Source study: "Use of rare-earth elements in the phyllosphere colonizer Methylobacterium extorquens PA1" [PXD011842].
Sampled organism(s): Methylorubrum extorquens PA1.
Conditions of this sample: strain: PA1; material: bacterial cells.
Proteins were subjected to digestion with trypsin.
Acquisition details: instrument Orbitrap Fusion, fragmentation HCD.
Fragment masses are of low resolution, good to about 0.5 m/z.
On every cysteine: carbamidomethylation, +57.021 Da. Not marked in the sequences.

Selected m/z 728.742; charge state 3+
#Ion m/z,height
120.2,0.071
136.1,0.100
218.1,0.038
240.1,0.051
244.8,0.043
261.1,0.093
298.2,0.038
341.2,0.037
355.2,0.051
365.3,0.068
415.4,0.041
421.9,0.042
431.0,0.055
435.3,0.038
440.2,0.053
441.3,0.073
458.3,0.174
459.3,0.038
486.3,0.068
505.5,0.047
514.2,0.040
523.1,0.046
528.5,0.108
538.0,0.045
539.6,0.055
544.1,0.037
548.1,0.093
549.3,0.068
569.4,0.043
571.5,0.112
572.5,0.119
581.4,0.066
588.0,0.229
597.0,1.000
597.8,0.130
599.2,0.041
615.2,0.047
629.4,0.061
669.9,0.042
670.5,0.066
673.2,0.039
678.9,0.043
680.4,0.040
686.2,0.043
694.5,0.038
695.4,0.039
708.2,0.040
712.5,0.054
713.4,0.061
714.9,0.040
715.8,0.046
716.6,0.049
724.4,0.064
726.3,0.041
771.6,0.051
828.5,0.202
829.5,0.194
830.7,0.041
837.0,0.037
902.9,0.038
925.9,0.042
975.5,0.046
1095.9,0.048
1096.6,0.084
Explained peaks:
- y4, 458.3
- y5, 571.5
- y7, 771.6
- y8, 828.5
- y11, 1095.9
- y11++, 548.1
- y12++, 597.0
- b5, 486.3
- y4-NH3, 441.3
- y12-H2O++, 588.0
- b7-H2O, 712.5
- immonium Y, 136.1
- y4 iso1, 459.3
Peptide matches:
  VATTLMLVYPPGIGTVLPGER [fairly high]
Theoretical neutral mass: 2183.2024 Da | Share of listed intensity explained: 44% | Cleavages seen: 7 of 20 | Source protein: Amino acid decarboxylase (BK022_18620, A0A1S1P1F1) | Protein's organism: Methylorubrum extorquens | Measured neutral mass: 2183.204 Da